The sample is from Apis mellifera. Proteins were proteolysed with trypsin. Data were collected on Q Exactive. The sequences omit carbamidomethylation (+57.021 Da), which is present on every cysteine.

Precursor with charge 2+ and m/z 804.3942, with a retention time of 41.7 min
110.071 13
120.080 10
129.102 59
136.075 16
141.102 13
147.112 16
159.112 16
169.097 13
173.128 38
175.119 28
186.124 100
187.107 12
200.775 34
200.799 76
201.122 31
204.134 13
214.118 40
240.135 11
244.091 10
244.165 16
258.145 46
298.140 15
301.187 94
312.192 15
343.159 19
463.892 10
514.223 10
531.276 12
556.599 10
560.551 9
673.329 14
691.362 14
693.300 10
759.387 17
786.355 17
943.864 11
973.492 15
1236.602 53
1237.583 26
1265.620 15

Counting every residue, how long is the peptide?
Residues: 14.

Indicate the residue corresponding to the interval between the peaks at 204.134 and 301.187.
The peaks are 97.053 apart, matching proline (P) with residue mass 97.053.

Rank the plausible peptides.
NVEYETIDITEPGK
Estimated confidence: firm

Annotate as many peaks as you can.
129.102 is y1-H2O, 136.075 is immonium Y, 147.112 is y1, 186.124 is a2, 187.107 is y2-NH3, 204.134 is y2, 214.118 is b2, 301.187 is y3, 343.159 is b3, 531.276 is y5, 759.387 is y7, 1265.620 is y11

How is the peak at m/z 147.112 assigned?
At m/z 147.112: y1, corresponding to the last residue (K), charge 1+.

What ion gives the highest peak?
Ion a2 is the peak at m/z 186.124: the first 2 residues (NV), charge 1+, minus CO.